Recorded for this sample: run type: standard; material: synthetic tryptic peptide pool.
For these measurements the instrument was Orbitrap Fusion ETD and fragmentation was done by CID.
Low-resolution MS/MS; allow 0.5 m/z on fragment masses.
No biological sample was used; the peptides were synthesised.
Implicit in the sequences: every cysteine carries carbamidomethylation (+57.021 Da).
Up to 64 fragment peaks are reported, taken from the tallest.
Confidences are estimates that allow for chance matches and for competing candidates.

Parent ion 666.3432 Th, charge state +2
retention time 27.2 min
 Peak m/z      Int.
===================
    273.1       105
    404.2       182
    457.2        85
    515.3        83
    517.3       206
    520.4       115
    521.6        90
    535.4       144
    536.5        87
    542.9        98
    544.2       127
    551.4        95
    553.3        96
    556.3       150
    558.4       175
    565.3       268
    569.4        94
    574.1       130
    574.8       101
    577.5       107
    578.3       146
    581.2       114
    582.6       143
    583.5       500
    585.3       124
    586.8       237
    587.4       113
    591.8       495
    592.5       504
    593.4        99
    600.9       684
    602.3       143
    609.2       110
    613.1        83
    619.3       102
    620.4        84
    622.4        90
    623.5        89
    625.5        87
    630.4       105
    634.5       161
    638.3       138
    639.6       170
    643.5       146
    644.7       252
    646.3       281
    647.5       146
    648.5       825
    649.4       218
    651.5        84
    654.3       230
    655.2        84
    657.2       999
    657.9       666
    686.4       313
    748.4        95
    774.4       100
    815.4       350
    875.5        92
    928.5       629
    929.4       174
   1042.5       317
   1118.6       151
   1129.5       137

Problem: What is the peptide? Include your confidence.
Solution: VNKDTQELNSAL (99%)

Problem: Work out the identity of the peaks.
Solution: 657.2: precursor-H2O²⁺, 600.9: b11²⁺, 928.5: b8, 815.4: b7, 1042.5: b9, 686.4: b6, 646.3: y6, 517.3: y5, 404.2: y4, 558.4: b5, 929.4: b8 13C, 1118.6: y10, 647.5: y6 13C, 1129.5: b10, 774.4: y7, 875.5: y8, 457.2: b4

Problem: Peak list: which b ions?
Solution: b4, b5, b6, b7, b8, b9, b10 and b11.

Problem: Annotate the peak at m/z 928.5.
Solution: Peak at m/z 928.5, assigned b8: the first 8 residues (VNKDTQEL), charge 1+.

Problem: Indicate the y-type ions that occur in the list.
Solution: y4, y5, y6, y7, y8 and y10.